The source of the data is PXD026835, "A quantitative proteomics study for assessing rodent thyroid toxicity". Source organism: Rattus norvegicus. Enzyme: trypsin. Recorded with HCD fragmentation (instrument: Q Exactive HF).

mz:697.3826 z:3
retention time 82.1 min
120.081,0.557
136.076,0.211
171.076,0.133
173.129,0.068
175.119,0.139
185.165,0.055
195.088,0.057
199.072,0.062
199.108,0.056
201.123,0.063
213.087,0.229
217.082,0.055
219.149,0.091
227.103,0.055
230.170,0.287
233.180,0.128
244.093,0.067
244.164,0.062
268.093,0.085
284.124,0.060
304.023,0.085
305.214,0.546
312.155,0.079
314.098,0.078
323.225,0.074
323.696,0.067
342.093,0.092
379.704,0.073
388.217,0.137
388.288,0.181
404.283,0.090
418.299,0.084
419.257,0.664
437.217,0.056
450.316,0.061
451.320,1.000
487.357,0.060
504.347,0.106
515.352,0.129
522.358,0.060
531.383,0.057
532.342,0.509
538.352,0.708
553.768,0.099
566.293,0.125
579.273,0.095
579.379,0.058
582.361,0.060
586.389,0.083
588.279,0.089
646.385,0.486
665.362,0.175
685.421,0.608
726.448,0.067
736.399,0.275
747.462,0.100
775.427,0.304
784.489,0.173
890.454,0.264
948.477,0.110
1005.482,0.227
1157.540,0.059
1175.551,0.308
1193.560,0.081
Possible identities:
1. [TMTpro]-NLNEDDTSLVFSK[TMTpro] (confidence 99%)
PTMs: a TMTpro tag on the N-terminus and a TMTpro tag on K13
Chemical formula: C79[13C]14H150N18[15N]4O31
Calculated monoisotopic mass: 2089.1188 Da
Mass error: +3.4 ppm
Matched intensity: 60%
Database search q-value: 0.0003
Observed mass: 2089.126 Da
Peaks accounted for: {"451.320": "y(1)", "538.352": "y(2)", "685.421": "y(3)", "784.489": "y(4)", "419.257": "b(1)", "532.342": "b(2)", "646.385": "b(3)", "775.427": "b(4)", "890.454": "b(5)", "1005.482": "b(6)", "1193.560": "b(8)", "1175.551": "b(8)-H2O", "504.347": "a(2)", "173.129": "SL-CO internal", "199.072": "DT-H2O internal", "201.123": "SL internal", "217.082": "DT internal", "244.093": "NE internal", "120.081": "imm(F)", "305.214": "intact tag"}